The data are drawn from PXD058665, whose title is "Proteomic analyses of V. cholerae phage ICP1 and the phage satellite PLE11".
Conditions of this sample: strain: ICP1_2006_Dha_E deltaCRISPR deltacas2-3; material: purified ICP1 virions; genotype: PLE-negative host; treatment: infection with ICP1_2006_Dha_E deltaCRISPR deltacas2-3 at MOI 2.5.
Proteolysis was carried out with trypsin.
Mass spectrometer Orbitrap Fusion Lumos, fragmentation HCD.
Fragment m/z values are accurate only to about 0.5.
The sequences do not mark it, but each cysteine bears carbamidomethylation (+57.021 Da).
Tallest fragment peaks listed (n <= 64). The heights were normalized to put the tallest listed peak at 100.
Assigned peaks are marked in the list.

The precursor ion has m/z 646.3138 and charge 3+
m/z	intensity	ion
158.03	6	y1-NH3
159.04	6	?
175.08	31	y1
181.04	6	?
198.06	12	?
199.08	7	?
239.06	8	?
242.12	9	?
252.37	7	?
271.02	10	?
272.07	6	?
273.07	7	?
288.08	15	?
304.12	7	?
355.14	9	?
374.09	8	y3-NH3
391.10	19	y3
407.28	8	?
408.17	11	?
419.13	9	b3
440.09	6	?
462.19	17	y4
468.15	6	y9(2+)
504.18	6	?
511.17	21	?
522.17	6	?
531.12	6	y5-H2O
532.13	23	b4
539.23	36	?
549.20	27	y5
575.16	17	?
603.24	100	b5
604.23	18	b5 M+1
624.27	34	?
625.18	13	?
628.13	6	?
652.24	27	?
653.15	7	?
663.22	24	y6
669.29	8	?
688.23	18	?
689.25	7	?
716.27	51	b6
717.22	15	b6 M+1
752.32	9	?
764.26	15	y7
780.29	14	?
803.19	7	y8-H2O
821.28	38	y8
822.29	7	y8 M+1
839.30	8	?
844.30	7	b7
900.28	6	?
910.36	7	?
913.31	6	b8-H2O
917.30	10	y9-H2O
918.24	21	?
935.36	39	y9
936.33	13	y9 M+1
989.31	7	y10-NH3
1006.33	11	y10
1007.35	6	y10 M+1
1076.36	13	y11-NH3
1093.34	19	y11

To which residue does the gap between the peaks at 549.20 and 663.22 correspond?
Delta = 114.02; match: asparagine (N) (residue mass 114.04).

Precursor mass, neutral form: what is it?
It is 1935.920 Da, since (m/z − 1.00728) × 3 gives that value.

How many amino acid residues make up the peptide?
The peptide is 18 residues long.

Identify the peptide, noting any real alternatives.
M(ox)RDLALQSANGTNSASER
How sure: confident